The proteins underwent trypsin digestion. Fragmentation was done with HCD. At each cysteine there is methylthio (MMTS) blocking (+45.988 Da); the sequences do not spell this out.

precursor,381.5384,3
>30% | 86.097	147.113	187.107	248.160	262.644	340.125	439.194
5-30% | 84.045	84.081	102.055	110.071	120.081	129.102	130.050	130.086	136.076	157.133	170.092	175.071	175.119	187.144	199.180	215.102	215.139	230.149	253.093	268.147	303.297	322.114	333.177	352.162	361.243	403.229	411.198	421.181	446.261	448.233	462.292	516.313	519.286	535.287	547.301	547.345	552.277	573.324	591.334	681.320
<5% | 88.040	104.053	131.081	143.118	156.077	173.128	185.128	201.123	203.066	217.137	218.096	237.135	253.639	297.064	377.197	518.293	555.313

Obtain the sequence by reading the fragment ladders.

Precursor record: m/z 381.5384 | charge 3+ | neutral mass 1141.593 Da.

y fragments, read from the C-terminus, starting with one water and one proton (19.018):
y1 147.113: +128.095 = K
y2 248.160: +101.047 = T
y3 361.243: +113.083 = L/I
y4 462.292: +101.049 = T
y5 591.334: +129.042 = E
Whole peptide (MH+) minus the last y ion: 551.27 = residues not identified by this step

b-ion series, N-terminus onward, starting at 1.007 (a proton):
b2 203.066: +202.059 = a gap, perhaps A + M, or D + S
b3 340.125: +137.059 = H
b4 439.194: +99.069 = V
b5 552.277: +113.083 = L/I
b6 681.320: +129.043 = E

What the steps support is <202.059>HVLETLTK; they leave the rest open. L stands for leucine or isoleucine, which have the same mass.

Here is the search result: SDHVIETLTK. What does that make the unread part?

202.059 Da is SD, whose residues add up to 202.059.
The whole peptide comes to 1141.598 Da, against 1141.593 measured.

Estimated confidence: 99%
Ion assignments: [(84.045, "immonium E-H2O"), (84.081, "immonium K-NH3"), (86.097, "immonium L/I"), (88.040, "immonium D"), (102.055, "immonium E"), (110.071, "immonium H"), (129.102, "y(1)-H2O"), (130.086, "y(1)-NH3"), (147.113, "y(1)"), (175.071, "a(2)"), (187.144, "internal-TL-CO"), (203.066, "b(2)"), (215.139, "internal-TL"), (230.149, "y(2)-H2O"), (237.135, "internal-HV"), (248.160, "y(2)"), (253.093, "internal-DH"), (322.114, "b(3)-H2O"), (340.125, "b(3)"), (352.162, "internal-DHV"), (361.243, "y(3)"), (411.198, "a(4)"), (421.181, "b(4)-H2O"), (439.194, "b(4)"), (448.233, "b(8)++"), (462.292, "y(4)"), (519.286, "y(9)-H2O++"), (552.277, "b(5)"), (573.324, "y(5)-H2O"), (591.334, "y(5)"), (681.320, "b(6)")]